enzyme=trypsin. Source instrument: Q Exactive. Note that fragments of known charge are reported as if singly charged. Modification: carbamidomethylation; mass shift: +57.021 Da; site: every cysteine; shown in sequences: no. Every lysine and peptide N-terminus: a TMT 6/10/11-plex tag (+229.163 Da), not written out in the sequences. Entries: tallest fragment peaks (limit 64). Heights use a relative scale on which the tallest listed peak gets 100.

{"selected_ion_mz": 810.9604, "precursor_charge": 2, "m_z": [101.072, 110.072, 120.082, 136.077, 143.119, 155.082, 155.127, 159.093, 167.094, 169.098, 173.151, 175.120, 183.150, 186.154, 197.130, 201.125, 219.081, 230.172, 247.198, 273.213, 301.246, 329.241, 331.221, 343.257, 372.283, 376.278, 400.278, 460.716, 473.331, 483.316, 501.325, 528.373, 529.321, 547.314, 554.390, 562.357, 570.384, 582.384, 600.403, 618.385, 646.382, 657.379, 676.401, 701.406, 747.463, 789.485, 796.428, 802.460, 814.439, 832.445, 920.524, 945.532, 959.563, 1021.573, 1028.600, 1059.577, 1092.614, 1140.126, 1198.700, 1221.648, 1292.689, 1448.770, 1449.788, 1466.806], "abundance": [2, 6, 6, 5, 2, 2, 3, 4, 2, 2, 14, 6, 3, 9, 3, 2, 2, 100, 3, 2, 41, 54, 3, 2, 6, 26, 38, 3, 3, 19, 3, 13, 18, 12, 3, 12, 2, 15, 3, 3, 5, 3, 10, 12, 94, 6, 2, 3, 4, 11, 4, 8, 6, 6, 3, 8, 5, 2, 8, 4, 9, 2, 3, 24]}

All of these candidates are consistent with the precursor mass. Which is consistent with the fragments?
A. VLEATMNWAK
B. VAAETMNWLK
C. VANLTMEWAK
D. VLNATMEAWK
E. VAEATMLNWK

Answer E: VAEATMLNWK. Per candidate, the matched b and y ions number 3 for A, 10 for B, 5 for C, 5 for D and 16 for E.

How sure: 99%
Matched peaks: 230.172 = whole tag | 329.241 = b1 | 301.246 = a1 | 400.278 = b2 | 376.278 = y1 | 529.321 = b3 | 562.357 = y2 | 701.406 = b5 | 832.445 = b6 | 676.401 = y3 | 1292.689 = y9 | 945.532 = b7 | 1059.577 = b8 | 372.283 = a2 | 789.485 = y4 | 1021.573 = y6 | 1092.614 = y7 | 159.093 = imm(W) | 920.524 = y5 | 1221.648 = y8 | 814.439 = b6-18 | 802.460 = p-17(2+) | 501.325 = a3